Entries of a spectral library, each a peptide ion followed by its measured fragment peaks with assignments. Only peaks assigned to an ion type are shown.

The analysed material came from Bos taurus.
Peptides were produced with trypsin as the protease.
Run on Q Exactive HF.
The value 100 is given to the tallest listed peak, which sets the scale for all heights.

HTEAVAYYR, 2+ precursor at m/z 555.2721
84.045|1.7 "immonium E-18"
110.072|100.0 "immonium H"
112.088|1.5 "immonium R-17"
129.112|1.5 "immonium R"
136.076|4.2 "immonium Y"
175.119|9.3 "y1"
211.119|4.7 "a2"
221.102|2.7 "b2-18"
231.097|1.4 "int TE"
239.114|20.8 "b2"
302.136|1.8 "int TEA"
321.155|3.4 "y2-17"
421.181|1.8 "b4-18"
484.217|2.4 "y3-17"
501.244|1.6 "y3"
538.261|2.3 "b5"
546.266|47.8 "prec-18^2"
572.282|5.5 "y4"
609.295|2.4 "b6"
671.350|3.6 "y5"
742.389|12.3 "y6"
853.425|1.3 "y7-18"
871.429|21.8 "y7"
954.471|1.3 "y8-18"
972.477|22.8 "y8"
Confidence: 99%

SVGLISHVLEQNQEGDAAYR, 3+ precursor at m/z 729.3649
159.113|100.0 "a2"
175.119|20.3 "y1"
187.108|28.6 "b2"
201.123|13.5 "int IS"
213.159|6.4 "int VL"
225.097|9.2 "int SH"
243.108|8.5 "int QN"
244.129|17.5 "b3"
321.155|6.6 "y2-17"
324.163|6.6 "int SHV"
329.218|13.2 "a4"
338.182|23.2 "y2"
339.204|7.4 "b4-18"
357.211|11.7 "b4"
409.218|14.9 "y3"
480.255|40.7 "y4"
630.338|10.3 "b12-18^2"
652.306|76.9 "y6"
694.375|9.6 "b7"
763.328|9.7 "y7-18"
781.340|53.8 "y7"
793.452|19.0 "b8"
906.534|14.0 "b9"
909.404|14.7 "y8"
1000.490|21.2 "y18^2"
1023.442|15.7 "y9"
1035.583|21.2 "b10"
1151.505|9.0 "y10"
1163.632|13.9 "b11"
1376.599|8.4 "y12-17"
1393.625|9.2 "y12"
Confidence: 99%

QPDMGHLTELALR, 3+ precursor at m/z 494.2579
102.055|18.6 "immonium E"
110.071|56.6 "immonium H"
167.093|10.1 "int GH-28"
175.119|45.9 "y1"
187.144|7.9 "int LT-28"
195.089|39.4 "int GH"
197.128|7.2 "int LT-18"
208.108|10.7 "b2-18"
209.092|56.5 "b2-17"
215.139|8.0 "int LT"
251.151|10.4 "int HL"
271.177|6.6 "y2-17"
288.203|18.7 "y2"
308.171|16.9 "int GHL"
324.118|47.4 "b3-17"
324.632|40.9 "b6-18^2"
359.241|42.9 "y3"
381.173|12.0 "b7-18^2"
441.154|10.1 "int DMGH"
472.323|60.4 "y4"
476.786|9.3 "y8^2"
488.252|38.8 "prec-18^3"
496.217|6.5 "b9-18^2"
505.293|17.2 "y9^2"
511.193|25.4 "b5-18"
570.813|8.3 "y10^2"
571.314|11.3 "y10^2 isotope"
601.367|46.1 "y5"
619.325|8.3 "y11-18^2"
628.326|20.3 "y11^2"
648.258|59.8 "b6-18"
702.414|100.0 "y6"
815.500|53.0 "y7"
992.408|7.6 "b9-17"
Confidence: 99%

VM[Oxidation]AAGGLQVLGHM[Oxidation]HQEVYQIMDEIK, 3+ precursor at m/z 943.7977
200.139|82.5 "int QV-28"
219.080|20.0 "int M[Oxidation]A"
228.135|64.5 "int QV"
247.111|100.0 "b2"
254.150|18.0 "b3-64"
260.197|21.3 "y2"
299.172|17.3 "int GLQ"
318.149|96.8 "b3"
389.185|23.4 "b4"
389.241|23.6 "y3"
398.240|22.8 "int GLQV"
504.268|20.3 "y4"
635.306|24.0 "y5"
748.394|14.2 "y6"
826.402|13.7 "b9-17"
937.438|27.8 "y15^2"
993.970|25.3 "y16^2"
1011.510|21.7 "y17-64^2"
1039.511|32.5 "y8"
1043.510|24.9 "y17^2"
1098.536|13.9 "y18-18^2"
1099.026|26.4 "y18-17^2"
1107.532|16.6 "y18^2"
1138.561|16.4 "y9"
1192.583|28.6 "y20^2"
1221.106|88.9 "y21^2"
1224.614|24.1 "y22-64^2"
1256.617|37.8 "y22^2"
1260.143|58.6 "y23-64^2"
1267.626|15.1 "y10"
1292.138|94.9 "y23^2"
1395.672|15.4 "y11"
Confidence: 99%